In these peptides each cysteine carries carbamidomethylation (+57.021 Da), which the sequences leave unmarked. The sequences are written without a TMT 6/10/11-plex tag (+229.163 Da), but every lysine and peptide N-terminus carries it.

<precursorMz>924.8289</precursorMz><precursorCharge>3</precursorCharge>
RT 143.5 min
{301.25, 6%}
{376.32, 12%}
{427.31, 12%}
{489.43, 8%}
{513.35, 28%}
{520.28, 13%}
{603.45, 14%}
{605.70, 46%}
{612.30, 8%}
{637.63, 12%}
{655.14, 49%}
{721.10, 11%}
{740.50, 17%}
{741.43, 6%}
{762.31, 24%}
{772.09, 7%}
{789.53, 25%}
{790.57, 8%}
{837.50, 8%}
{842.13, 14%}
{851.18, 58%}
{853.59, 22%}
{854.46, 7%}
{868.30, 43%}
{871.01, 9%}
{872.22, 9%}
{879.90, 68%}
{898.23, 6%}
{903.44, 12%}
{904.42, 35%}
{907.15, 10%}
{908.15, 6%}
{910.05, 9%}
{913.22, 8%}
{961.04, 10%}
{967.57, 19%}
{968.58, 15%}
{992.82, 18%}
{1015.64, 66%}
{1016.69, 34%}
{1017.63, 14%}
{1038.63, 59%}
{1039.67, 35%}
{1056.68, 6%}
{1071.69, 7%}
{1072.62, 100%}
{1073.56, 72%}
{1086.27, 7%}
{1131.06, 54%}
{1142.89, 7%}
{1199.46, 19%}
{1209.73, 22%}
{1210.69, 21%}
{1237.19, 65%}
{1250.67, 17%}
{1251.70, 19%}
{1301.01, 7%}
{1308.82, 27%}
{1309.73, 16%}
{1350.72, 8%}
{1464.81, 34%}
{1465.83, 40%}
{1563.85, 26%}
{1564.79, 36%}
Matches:
  APDVQLNAPDVDVHGPEWNLK (0.99)
Monoisotopic mass: 2771.4648 Da; Precursor error: +0.0 ppm; Explained intensity: 77%; Cleavages seen: 16 of 20; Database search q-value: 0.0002; Organism: Mus musculus; Observed mass: 2771.465 Da; Residues the ladder does not order: P2-D3, P9-D10, V11-D12, P16-E17
Explained peaks: 301.25 [b1]; 376.32 [y1]; 427.31 [b6^2]; 489.43 [y2]; 513.35 [b3]; 603.45 [y3]; 605.70 [y8^2]; 612.30 [b4]; 655.14 [y9^2]; 721.10 [y17^3]; 740.50 [b5]; 741.43 [b5 iso1]; 762.31 [y11^2]; 789.53 [y4]; 790.57 [y4 iso1]; 842.13 [b14-H2O^2]; 851.18 [b14^2]; 853.59 [b6]; 854.46 [b6 iso1]; 868.30 [y13^2]; 879.90 [b15^2]; 903.44 [y14^2]; 967.57 [b7]; 968.58 [b7 iso1]; 992.82 [b17^2]; 1015.64 [y6]; 1016.69 [y6 iso1]; 1038.63 [b8]; 1039.67 [b8 iso1]; 1072.62 [y7]; 1073.56 [y7 iso1]; 1131.06 [y18^2]; 1142.89 [b19^2]; 1199.46 [b20^2]; 1209.73 [y8]; 1210.69 [y8 iso1]; 1250.67 [b10]; 1308.82 [y9]; 1309.73 [y9 iso1]; 1464.81 [b12]; 1563.85 [b13]

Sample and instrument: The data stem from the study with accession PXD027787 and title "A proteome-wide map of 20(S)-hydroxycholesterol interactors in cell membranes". Taxonomy: Mus musculus. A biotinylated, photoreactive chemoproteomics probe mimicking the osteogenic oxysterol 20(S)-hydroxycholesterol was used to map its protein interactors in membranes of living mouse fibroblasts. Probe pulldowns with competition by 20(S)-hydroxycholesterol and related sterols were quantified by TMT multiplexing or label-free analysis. Sample details: strain: NIH3T3; material: cell lysate; extract: biotinylated 20(S)-hydroxycholesterol probe pulldown; method: TMT6plex labelling, real-time search. Enzymatic digestion was performed using trypsin. Which fragmentation method? CID. Fragments were measured at unit resolution, so match them within 0.5 m/z.